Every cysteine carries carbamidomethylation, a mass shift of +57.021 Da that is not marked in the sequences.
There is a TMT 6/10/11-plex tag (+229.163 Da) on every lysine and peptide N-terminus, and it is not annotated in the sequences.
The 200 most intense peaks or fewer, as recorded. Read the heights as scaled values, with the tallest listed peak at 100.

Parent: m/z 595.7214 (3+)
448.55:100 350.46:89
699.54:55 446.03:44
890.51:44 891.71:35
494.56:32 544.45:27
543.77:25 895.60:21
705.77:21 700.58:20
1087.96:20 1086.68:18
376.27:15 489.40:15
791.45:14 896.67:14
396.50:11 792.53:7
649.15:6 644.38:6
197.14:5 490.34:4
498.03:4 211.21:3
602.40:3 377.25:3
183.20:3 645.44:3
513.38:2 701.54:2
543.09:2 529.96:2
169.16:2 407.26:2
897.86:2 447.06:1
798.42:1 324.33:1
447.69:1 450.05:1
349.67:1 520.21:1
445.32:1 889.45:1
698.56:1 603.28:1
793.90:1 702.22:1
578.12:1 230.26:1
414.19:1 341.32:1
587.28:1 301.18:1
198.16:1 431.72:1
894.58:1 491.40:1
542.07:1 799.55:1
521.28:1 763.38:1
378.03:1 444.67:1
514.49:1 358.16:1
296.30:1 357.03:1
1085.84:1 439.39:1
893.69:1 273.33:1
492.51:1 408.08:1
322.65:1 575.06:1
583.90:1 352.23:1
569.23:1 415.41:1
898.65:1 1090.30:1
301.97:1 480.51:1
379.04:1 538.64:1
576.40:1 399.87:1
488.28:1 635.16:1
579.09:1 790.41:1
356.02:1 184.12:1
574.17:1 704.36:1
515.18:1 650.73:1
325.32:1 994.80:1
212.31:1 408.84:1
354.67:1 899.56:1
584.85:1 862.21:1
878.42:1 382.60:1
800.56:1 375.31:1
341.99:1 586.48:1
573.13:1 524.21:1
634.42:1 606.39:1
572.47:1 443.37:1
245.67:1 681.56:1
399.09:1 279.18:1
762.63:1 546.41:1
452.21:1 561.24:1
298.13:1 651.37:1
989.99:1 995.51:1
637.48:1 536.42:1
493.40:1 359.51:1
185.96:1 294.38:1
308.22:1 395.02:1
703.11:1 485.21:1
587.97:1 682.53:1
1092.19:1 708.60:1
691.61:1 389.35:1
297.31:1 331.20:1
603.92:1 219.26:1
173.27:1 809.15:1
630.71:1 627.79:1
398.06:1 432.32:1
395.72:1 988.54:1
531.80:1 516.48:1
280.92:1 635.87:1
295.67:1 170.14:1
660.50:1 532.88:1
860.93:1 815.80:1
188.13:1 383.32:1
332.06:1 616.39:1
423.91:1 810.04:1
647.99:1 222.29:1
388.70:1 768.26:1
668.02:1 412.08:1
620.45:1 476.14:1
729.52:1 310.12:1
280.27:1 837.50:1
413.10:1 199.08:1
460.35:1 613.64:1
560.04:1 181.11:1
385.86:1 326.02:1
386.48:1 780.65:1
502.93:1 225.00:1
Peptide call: ALVMFVPVPLLK [confident]
Chemical formula: C82[13C]8H151N15[15N]2O17S
Mass error: +1.1 ppm
Intensity explained: 79%
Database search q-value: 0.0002
Protein match: 40S ribosomal protein S7 (PAPYR_4824, A0ABQ8UJ93)
Precursor neutral mass: 1784.142 Da
Peak annotations: 376.27 [y1] | 489.40 [y2] | 602.40 [y3] | 699.54 [y4] | 350.46 [y4^2+] | 895.60 [y6] | 448.55 [y6^2+] | 498.03 [y7^2+] | 513.38 [b3] | 644.38 [b4] | 791.45 [b5] | 396.50 [b5^2+] | 890.51 [b6] | 446.03 [b6^2+] | 494.56 [b7^2+] | 1086.68 [b8] | 543.77 [b8^2+] | 649.15 [b10^2+] | 705.77 [b11^2+] | 377.25 [y1 13C] | 490.34 [y2 13C] | 514.49 [b3 13C] | 603.28 [y3 13C] | 645.44 [b4 13C] | 700.58 [y4 13C] | 792.53 [b5 13C] | 896.67 [y6 13C]

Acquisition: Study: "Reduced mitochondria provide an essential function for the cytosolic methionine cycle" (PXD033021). The sample under study is from Paratrimastix pyriformis. Protease: trypsin. Fragmentation: CID; instrument: Orbitrap Fusion. Fragment tolerance: 0.5 m/z.